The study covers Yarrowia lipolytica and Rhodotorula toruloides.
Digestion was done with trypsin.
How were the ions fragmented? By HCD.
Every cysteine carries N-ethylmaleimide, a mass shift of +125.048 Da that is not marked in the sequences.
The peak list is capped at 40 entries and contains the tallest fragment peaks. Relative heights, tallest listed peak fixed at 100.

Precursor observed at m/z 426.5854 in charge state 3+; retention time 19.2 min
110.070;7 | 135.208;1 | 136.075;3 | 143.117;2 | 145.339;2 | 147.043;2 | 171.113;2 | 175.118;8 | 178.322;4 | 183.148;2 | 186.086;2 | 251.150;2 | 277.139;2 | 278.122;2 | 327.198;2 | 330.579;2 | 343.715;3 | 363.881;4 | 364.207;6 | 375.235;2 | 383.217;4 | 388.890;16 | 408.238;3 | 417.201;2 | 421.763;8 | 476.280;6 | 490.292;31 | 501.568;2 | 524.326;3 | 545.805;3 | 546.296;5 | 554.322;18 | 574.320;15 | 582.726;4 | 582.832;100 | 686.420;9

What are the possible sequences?
- IGQHRPITVTR 99%

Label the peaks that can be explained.
imm(H) (110.070), a2 (143.117), b2 (171.113), y1 (175.118), GQ internal (186.086), y8^3 (327.198), y6^2 (343.715), y3 (375.235), y10^3 (388.890), y7^2 (421.763), y4 (476.280), y8^2 (490.292), y9-NH3^2 (545.805), y9^2 (554.322), b5-H2O (574.320), y10^2 (582.832), y6 (686.420)